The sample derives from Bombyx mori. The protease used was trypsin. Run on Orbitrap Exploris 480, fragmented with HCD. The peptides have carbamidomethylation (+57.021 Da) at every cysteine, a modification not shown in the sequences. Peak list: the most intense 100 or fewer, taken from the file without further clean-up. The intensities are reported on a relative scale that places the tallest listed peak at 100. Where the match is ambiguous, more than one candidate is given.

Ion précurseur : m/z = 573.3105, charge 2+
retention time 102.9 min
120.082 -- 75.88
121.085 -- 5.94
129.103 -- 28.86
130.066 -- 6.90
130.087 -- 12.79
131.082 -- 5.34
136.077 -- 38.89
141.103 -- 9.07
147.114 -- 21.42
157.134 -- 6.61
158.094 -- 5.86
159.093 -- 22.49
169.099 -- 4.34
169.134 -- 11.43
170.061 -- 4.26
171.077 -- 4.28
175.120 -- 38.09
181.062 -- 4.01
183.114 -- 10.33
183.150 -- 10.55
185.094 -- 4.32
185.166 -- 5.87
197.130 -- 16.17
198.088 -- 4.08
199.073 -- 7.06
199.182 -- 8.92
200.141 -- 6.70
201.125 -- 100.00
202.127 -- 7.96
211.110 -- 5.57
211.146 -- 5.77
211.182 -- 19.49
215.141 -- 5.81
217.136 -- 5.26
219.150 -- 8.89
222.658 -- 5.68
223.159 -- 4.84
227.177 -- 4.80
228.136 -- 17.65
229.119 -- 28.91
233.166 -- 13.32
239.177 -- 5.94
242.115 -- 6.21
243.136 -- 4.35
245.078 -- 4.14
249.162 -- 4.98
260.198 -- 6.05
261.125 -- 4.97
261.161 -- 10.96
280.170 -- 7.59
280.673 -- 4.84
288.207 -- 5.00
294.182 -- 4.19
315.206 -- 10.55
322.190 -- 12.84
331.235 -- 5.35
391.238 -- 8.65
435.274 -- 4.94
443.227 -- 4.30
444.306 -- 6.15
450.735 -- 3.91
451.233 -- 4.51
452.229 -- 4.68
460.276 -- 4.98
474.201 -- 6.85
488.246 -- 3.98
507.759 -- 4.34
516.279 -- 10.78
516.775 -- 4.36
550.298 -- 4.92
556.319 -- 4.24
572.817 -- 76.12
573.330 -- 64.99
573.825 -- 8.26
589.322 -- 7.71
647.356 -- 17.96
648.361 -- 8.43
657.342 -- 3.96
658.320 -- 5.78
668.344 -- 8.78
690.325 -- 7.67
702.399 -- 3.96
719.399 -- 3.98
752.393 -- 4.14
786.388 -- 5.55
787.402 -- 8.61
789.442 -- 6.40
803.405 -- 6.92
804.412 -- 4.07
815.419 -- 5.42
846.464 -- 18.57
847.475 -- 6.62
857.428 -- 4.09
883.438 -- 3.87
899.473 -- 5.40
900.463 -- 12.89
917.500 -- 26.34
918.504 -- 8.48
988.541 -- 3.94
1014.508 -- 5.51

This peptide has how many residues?
Residue count: 11.

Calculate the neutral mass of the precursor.
1144.606 Da = 2 × (m/z − 1.00728).

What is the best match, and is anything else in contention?
DLAGSLEEALK (confidence 99%)

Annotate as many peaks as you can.
y1-H2O 129.103, y1-NH3 130.087, y1 147.114, a2 201.125, a2 M+1 202.127, b2-H2O 211.110, b2 229.119, y2 260.198, y3 331.235, y9-NH3++ 450.735, y4 460.276, y5 589.322, y6 702.399, y7 789.442, y8 846.464, y8 M+1 847.475, y9-H2O 899.473, y9-NH3 900.463, y9 917.500, y9 M+1 918.504

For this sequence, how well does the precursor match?
Calculation gives m/z 573.3061, hence an error of +7.7 ppm.

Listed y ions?
y1, y2, y3, y4, y5, y6, y7, y8 and y9.

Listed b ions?
b2.

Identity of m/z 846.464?
The peak at m/z 846.464 is assigned to y8, which represents the last 8 residues (GSLEEALK), charge 1+.